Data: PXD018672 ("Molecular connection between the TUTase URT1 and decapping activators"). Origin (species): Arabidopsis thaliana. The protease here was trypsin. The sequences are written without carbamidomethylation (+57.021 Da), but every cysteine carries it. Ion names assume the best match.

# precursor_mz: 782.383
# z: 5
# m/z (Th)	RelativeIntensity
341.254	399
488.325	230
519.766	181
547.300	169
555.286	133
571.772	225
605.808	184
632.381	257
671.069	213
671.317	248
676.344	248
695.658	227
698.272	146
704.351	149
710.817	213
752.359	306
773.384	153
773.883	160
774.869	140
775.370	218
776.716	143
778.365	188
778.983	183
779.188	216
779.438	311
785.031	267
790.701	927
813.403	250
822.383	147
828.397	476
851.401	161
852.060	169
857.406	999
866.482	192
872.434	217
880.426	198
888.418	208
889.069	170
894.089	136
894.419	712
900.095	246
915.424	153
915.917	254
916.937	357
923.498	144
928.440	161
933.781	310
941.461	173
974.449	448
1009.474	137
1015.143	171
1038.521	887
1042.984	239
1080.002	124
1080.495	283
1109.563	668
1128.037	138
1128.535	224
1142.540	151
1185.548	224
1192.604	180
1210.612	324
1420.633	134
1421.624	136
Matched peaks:
547.300	y4
676.344	y5
813.403	y6
941.461	y7
1142.540	y9
571.772	y9^2
1420.633	y11
710.817	y11^2
774.869	y12^2
888.418	y14^2
916.937	y15^2
974.449	y16^2
1042.984	y17^2
695.658	y17^3
1128.037	y19^2
752.359	y19^3
341.254	b3
488.325	b4
632.381	b6
779.438	b7
866.482	b8
923.498	b9
1038.521	b10
519.766	b10^2
1109.563	b11
555.286	b11^2
1210.612	b12
605.808	b12^2
1192.604	b12-H2O
704.351	b14-H2O^2
775.370	y12^2+i
1128.535	y19^2+i
Candidate peptides: {"KLVFGSFSGDATQSLNGLHN[+0.9840]GNLKYDSNQHEQLMR as its M+1 isotope": "90%"}
Mods: deamidation on N20; Calculated mass: 3905.8755 Da